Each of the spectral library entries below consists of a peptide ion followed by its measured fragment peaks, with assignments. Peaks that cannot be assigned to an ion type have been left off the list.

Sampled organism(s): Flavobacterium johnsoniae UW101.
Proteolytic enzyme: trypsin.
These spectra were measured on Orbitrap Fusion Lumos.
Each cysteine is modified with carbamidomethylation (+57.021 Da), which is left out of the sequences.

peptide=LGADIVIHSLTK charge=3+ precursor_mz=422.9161
129.065; 335 <int(GA)>
129.101; 237 <y1-H2O>
130.085; 193 <y1-NH3>
143.117; 203 <a2>
147.112; 214 <y1>
171.112; 337 <b2>
185.164; 160 <int(IV-CO)>
187.071; 75 <int(AD)>
201.122; 609 <int(SL)>
213.158; 113 <int(IV)>
225.097; 167 <int(HS)>
229.117; 197 <int(DI)>
230.149; 75 <y2-H2O>
244.092; 979 <int(GAD)>
248.159; 267 <y2>
251.149; 243 <int(IH)>
293.170; 133 <y5(2+)>
300.154; 91 <int(ADI)>
320.171; 122 <int(IHS-H2O)>
328.186; 126 <int(DIV)>
329.181; 413 <a4>
338.181; 244 <int(IHS)>
349.711; 109 <y6(2+)>
350.216; 222 <int(VIH)>
357.175; 371 <b4>
361.242; 147 <y3>
399.246; 89 <y7(2+)>
410.237; 65 <b8(2+)>
430.264; 72 <y4-H2O>
437.248; 108 <int(VIHS)>
439.229; 87 <int(HSLT)>
448.275; 553 <y4>
455.789; 84 <y8(2+)>
567.321; 183 <y5-H2O>
585.332; 867 <y5>
680.405; 97 <y6-H2O>
698.416; 1000 <y6>
779.472; 160 <y7-H2O>
797.484; 921 <y7>
910.567; 148 <y8>
1025.591; 133 <y9>
Reliability: very strong